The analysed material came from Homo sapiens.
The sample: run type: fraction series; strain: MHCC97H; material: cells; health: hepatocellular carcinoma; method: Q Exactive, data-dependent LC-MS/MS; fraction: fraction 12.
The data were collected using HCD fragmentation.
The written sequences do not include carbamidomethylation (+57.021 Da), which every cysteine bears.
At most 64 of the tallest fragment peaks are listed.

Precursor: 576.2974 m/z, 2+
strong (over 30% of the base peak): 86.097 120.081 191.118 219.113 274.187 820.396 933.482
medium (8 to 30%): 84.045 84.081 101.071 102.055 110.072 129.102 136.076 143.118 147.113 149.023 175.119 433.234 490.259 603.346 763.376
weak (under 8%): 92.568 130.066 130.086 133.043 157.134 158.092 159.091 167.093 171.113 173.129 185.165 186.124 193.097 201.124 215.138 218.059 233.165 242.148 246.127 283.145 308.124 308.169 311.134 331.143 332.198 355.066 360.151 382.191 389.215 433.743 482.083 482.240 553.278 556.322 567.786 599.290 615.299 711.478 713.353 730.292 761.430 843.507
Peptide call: AFLGCLTDVR
Reliability: high
Modified residues: only the fixed ones | Chemical formula: C50H82N14O15S | Intensity explained: 69% | Cleavages seen: 8 of 9 | Protein: Vacuolar protein sorting-associated protein 51 homolog (VPS51, Q9UID3) | Residues: 417-426 | Neutral mass: 1150.580 Da | Residues the ladder does not order: A1-F2
Matched peaks: 86.097 (immonium L/I); 120.081 (immonium F); 133.043 (immonium C(cam)); 143.118 (internal-LG-CO); 158.092 (y1-NH3+); 171.113 (internal-LG); 175.119 (y1+); 191.118 (a2+); 215.138 (internal-LT); 218.059 (internal-GC); 219.113 (b2+); 274.187 (y2+); 331.143 (internal-LGC); 332.198 (b3+); 382.191 (y6++); 389.215 (b4+); 490.259 (y4+); 567.786 (parent-NH3++); 603.346 (y5+); 763.376 (b7+); 820.396 (y7+); 933.482 (y8+)